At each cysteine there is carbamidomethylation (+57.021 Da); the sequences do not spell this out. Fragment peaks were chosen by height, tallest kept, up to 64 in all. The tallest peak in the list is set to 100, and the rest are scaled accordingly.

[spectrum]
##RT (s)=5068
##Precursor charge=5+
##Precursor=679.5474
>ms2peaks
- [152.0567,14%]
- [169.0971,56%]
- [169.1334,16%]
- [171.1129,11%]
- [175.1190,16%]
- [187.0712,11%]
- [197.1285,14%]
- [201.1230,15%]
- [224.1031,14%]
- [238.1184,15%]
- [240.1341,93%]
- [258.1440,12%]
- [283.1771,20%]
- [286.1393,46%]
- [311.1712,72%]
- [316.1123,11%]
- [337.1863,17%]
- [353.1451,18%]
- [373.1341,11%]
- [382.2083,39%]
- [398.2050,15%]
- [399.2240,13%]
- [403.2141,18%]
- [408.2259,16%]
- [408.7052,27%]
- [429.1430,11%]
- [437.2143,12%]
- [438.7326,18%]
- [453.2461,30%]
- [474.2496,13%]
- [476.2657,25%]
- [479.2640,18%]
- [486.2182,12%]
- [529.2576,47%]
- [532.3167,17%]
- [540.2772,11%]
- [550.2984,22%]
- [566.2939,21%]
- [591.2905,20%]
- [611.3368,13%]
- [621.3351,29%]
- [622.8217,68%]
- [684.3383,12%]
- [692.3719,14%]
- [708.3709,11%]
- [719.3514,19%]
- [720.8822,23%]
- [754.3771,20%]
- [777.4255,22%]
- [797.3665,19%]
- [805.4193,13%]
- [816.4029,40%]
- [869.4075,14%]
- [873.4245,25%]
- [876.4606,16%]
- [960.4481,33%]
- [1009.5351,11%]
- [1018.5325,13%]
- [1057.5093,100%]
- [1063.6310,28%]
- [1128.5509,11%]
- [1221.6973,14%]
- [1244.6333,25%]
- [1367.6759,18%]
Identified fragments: 175.1190 [y1 +R] | 476.2657 [y4 +MVA] | 591.2905 [y5 +D] | 719.3514 [y7 +GA] | 816.4029 [y8 +P] | 408.7052 [y8²⁺] | 873.4245 [y9 +G] | 437.2143 [y9²⁺] | 960.4481 [y10 +S] | 1057.5093 [y11 +P] | 529.2576 [y11²⁺] | 1128.5509 [y12 +A] | 1367.6759 [y15 +PAA] | 684.3383 [y15²⁺] | 187.0712 [b2 +AD] | 286.1393 [b3 +V] | 399.2240 [b4 +I] | 1009.5351 [b12] | 258.1440 [a3] | 240.1341 [int(APA)] | 311.1712 [int(APAA)] | 337.1863 [int(APAP)] | 382.2083 [int(PAAAA)] | 398.2050 [int(PASAA)] | 408.2259 [int(PAAAP)] | 453.2461 [int(PAAAAA)] | 479.2640 [int(PAAAPA)]
Putative IDs:
- ADVIGATAPAAAPASAAPAPAAAAAPAAAPSGPGADMVAR (prob. 90%)
Mods: none
Molecular formula: C146H237N43O48S
Theoretical neutral mass: 3392.7147 Da
Bond coverage: 14 of 39
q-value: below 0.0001
From protein: Acetyltransferase component of pyruvate dehydrogenase complex (pdhC, Q5LR87)
Species: Ruegeria pomeroyi
Residues the ladder does not order: A1-D2, G5-A12, P13-A25, P26-A28, G34-A35, M37-A39

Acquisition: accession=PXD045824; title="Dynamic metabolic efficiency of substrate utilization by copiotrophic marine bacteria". The study covers Alteromonas macleodii and Ruegeria pomeroyi DSS-3. Two copiotrophic marine bacteria, Ruegeria pomeroyi DSS-3 and Alteromonas macleodii MIT1002, were grown in batch culture on glucose, acetate, or both at equal carbon equivalents. Growth, uptake, respiration and gene and protein expression were followed through the growth cycle to understand determinants of bacterial growth and carbon use efficiency. Proteomes of biological triplicates were measured by label-free LC-MS/MS. Experimental condition: strain: DSS-3; material: cells; medium: glucose + acetate. The sample was digested using trypsin. MS/MS acquired on Orbitrap Fusion.